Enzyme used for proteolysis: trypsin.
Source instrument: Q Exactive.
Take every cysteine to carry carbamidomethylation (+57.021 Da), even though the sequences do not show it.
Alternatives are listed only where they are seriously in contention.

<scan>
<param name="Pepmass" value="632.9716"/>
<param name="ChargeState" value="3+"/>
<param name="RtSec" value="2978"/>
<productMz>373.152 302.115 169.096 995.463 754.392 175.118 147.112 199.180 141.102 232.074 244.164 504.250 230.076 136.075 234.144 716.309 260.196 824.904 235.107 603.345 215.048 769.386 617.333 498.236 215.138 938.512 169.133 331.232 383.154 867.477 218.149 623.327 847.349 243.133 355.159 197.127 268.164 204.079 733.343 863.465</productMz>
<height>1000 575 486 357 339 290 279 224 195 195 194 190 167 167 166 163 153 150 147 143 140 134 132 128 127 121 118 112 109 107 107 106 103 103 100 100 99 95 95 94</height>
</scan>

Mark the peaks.
175.118 y1
504.250 y4
617.333 y5
754.392 y6
867.477 y7
938.512 y8
769.386 y14^2+
232.074 b2
824.904 y15-NH3^2+
204.079 a2

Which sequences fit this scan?
ACQGDVQEAAIHISNQR
How sure: firm